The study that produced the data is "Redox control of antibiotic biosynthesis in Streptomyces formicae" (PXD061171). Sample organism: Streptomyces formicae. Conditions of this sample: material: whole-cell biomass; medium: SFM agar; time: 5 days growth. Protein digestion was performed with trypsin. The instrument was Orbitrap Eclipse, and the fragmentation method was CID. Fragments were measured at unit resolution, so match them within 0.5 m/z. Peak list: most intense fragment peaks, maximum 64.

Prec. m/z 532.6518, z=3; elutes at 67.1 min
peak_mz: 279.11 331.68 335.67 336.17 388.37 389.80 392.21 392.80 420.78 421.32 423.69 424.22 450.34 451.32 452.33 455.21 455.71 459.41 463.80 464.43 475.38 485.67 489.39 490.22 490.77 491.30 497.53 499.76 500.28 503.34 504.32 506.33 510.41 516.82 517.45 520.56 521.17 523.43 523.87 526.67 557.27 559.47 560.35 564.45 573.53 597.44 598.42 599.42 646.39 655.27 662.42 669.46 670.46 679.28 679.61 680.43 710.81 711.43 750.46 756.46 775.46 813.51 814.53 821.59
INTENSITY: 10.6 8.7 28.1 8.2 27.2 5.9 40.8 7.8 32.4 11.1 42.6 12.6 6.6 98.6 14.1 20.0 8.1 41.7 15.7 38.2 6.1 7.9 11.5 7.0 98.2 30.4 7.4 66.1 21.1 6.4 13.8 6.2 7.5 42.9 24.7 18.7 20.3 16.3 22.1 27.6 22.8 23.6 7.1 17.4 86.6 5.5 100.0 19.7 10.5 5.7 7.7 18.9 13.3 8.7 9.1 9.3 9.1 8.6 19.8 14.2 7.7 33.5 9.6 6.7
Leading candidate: (+304.21)-DHILGSAFK(+304.21) (0.99)
PTMs: a TMTpro tag on the N-terminus and a TMTpro tag on K9
Theoretical neutral mass: 1594.9328 Da
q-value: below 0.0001
Protein: Nucleoside ABC transporter, periplasmic nucleoside-binding protein (KY5_5017, A0A291QF21)
Location: 283-291
Protein's organism: Streptomyces formicae
Labelled peaks: 451.32: y1 | 598.42: y2 | 669.46: y3 | 756.46: y4 | 813.51: y5 | 463.80: y6 2+ | 520.56: y7 2+ | 557.27: b2 | 420.78: b5 2+ | 499.76: b7 2+ | 573.53: b8 2+ | 335.67: b3 2+ or y3 2+ | 392.21: a1 or b4 2+ | 452.33: y1 M+1 | 599.42: y2 M+1 | 814.53: y5 M+1